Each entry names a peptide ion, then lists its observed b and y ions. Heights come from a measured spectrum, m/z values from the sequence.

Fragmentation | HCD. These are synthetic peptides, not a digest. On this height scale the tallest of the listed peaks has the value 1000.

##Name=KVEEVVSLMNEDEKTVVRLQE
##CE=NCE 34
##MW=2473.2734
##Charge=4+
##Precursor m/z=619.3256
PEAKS
148.060(375) "y1+"
228.171(44) "b2+"
276.119(52) "y2+"
293.166(16) "b5++"
342.700(20) "b6++"
357.213(61) "b3+"
372.224(8) "y6++"
386.216(117) "b7++"
389.203(34) "y3+"
486.256(270) "b4+"
486.795(42) "y8++"
487.251(66) "y12+++"
530.931(9) "y13+++"
544.271(17) "b14+++"
545.304(236) "y4+"
551.317(82) "y9++"
585.324(1000) "b5+"
608.830(114) "y10++"
644.373(396) "y5+"
673.352(136) "y11++"
684.393(254) "b6+"
730.373(613) "y12++"
743.441(186) "y6+"
771.425(265) "b7+"
795.893(841) "y13++"
844.489(298) "y7+"
852.435(213) "y14++"
884.509(121) "b8+"
895.951(459) "y15++"
945.485(37) "y16++"
972.584(80) "y8+"
1015.549(16) "b9+"
1101.626(58) "y9+"
1216.653(35) "y10+"

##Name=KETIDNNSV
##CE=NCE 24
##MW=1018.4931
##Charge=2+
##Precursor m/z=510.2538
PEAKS
118.086(395) "y1+"
205.118(453) "y2+"
258.145(112) "b2+"
294.155(14) "b5++"
319.161(68) "y3+"
351.177(10) "b6++"
359.193(135) "b3+"
408.198(359) "b7++"
433.204(44) "y4+"
451.714(1000) "b8++"
472.277(447) "b4+"
548.231(117) "y5+"
587.304(242) "b5+"
661.315(46) "y6+"
701.346(275) "b6+"
762.363(45) "y7+"
815.389(806) "b7+"
902.421(748) "b8+"

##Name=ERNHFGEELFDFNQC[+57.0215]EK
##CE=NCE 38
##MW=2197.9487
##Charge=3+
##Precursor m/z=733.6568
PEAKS
147.113(645) "y1+"
269.130(187) "b4++"
342.664(166) "b5++"
371.175(494) "b6++"
400.194(262) "b3+"
435.696(663) "b7++"
436.186(499) "y3+"
500.218(834) "b8++"
537.253(1000) "b4+"
556.760(107) "b9++"
678.288(168) "y5+"
741.343(246) "b6+"
825.356(253) "y6+"
870.385(216) "b7+"
940.383(271) "y7+"
999.428(376) "b8+"
1087.451(222) "y8+"

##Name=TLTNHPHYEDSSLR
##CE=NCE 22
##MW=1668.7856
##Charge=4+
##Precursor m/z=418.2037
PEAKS
144.605(4) "y2++"
175.119(39) "y1+"
188.121(22) "y3++"
215.139(127) "b2+"
231.637(26) "y4++"
267.805(2) "b7+++"
284.148(11) "b5++"
288.203(126) "y2+"
289.151(4) "y5++"
316.187(2) "b3+"
322.159(2) "b8+++"
353.672(2) "y6++"
365.174(34) "b9+++"
368.509(2) "y9+++"
375.235(192) "y3+"
401.204(34) "b7++"
403.516(52) "b10+++"
414.195(130) "y10+++"
430.230(2) "b4+"
432.527(13) "b11+++"
435.204(29) "y7++"
452.209(31) "y11+++"
462.267(117) "y4+"
482.735(17) "b8++"
485.892(1000) "y12+++"
503.733(18) "y8++"
523.587(376) "y13+++"
547.257(21) "b9++"
552.259(163) "y9++"
567.289(7) "b5+"
577.294(129) "y5+"
604.770(121) "b10++"
620.789(53) "y10++"
648.286(35) "b11++"
677.810(30) "y11++"
691.802(3) "b12++"
706.337(31) "y6+"
728.334(23) "y12++"
801.400(7) "b7+"
869.400(18) "y7+"
1006.459(6) "y8+"
1103.512(4) "y9+"

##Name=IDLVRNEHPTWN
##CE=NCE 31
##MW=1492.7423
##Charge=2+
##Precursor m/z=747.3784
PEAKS
133.061(70) "y1+"
229.118(70) "b2+"
319.140(198) "y2+"
489.262(169) "b8++"
517.241(258) "y4+"
588.312(181) "b10++"
840.457(275) "b7+"
977.516(1000) "b8+"